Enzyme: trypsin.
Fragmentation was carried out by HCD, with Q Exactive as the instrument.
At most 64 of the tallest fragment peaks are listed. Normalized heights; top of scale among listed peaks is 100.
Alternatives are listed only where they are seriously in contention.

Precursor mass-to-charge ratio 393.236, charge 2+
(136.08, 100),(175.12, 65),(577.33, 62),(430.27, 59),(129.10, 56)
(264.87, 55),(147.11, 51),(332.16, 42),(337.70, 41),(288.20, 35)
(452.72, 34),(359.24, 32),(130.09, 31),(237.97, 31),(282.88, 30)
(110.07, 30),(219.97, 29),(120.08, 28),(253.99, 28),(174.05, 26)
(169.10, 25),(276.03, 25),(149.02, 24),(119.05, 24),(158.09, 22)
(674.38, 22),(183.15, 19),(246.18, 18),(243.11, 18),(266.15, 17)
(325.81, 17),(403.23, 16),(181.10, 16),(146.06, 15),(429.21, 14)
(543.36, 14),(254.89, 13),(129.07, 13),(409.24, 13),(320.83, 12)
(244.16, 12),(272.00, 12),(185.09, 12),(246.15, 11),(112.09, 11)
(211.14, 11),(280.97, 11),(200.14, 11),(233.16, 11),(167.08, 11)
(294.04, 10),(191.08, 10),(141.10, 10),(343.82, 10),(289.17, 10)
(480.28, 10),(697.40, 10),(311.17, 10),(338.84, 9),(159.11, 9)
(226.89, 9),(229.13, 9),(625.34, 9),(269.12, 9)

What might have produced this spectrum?
AGNLALAR 99%

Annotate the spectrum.
y1 = 175.12, y2 = 246.15, y3 = 359.24, y4 = 430.27, y5 = 543.36, b2 = 129.07, b3 = 243.11, y1-NH3 = 158.09, y2-NH3 = 229.13, y7-NH3 = 697.40, imm(R-NH3) = 112.09

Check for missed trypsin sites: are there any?
None present.

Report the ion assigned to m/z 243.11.
The ion b3 accounts for m/z 243.11: the first 3 residues (AGN), charge 1+.

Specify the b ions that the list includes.
b2 and b3.

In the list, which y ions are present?
y1, y2, y3, y4 and y5.